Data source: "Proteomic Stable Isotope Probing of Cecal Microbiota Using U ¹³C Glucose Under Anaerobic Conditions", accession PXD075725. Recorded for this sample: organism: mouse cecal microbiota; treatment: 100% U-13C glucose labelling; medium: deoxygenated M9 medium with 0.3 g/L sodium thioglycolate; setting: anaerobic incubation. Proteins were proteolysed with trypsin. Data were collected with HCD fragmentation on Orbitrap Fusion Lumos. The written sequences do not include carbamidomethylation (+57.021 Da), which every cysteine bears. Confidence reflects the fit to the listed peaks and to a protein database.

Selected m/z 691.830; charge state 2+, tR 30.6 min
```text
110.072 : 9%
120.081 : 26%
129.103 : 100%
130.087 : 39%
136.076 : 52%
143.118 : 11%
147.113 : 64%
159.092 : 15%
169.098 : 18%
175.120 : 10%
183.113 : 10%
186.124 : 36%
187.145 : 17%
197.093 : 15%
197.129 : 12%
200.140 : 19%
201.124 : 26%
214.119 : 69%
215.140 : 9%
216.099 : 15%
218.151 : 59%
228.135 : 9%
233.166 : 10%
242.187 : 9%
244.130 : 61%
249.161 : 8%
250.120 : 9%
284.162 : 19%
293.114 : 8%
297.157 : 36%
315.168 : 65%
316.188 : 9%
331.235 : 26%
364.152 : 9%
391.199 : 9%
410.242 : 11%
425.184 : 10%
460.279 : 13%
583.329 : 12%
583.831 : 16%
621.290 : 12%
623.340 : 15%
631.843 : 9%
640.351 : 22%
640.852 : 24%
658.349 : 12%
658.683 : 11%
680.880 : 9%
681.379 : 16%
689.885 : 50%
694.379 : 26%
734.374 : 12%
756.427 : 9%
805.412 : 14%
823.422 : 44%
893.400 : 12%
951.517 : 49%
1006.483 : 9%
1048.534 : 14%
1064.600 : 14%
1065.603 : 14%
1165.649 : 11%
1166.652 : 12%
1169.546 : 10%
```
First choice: NVYLNDISSDSR
Assignment confidence: likely, 65%
Precursor neutral mass: 1381.645 Da
Peak identities:
mz,ion
136.076,imm(Y)
175.120,y1
186.124,a2
197.093,b2-NH3
214.119,b2
893.400,y8
1006.483,b9
1169.546,y10